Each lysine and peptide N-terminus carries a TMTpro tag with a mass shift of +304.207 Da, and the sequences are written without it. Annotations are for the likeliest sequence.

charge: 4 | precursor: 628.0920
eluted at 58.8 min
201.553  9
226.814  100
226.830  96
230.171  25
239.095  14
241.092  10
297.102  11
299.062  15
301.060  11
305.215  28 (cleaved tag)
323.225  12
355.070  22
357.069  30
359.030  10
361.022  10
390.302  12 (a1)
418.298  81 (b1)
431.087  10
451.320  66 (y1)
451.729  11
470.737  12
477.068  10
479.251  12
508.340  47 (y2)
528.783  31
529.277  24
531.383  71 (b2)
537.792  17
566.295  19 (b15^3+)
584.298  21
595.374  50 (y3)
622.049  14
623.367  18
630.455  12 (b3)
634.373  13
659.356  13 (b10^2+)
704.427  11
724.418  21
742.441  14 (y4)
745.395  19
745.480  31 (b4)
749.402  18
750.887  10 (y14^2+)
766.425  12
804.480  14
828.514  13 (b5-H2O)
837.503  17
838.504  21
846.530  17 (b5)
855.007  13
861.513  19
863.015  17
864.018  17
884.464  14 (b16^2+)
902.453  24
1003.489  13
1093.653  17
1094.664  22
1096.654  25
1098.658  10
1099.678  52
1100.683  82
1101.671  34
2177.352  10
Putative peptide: IIVDTYGGHGAHGGGAFSGK (confident)
Modifications: only the fixed ones | Chemical formula: C100[13C]14H175N27[15N]4O32 | Calculated mass: 2508.3371 Da | Precursor error: +0.7 ppm | Bonds covered: 12 of 19 | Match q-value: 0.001 | From protein: S-adenosylmethionine synthase (metK, Q6MPK2) | Measured neutral mass: 2508.339 Da

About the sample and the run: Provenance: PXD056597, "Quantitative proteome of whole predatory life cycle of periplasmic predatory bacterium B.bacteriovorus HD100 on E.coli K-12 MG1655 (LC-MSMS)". The sample under study is from Bdellovibrio bacteriovorus HD100. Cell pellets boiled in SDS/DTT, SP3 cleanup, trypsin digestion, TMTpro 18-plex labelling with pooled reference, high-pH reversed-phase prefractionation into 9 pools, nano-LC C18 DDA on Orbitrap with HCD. Sample details: strain: HD100 and K-12 MG1655; material: cell pellet; genotype: wild type; medium: Ca/HEPES buffer. Proteolysis: trypsin. The instrument used was Orbitrap Fusion Lumos.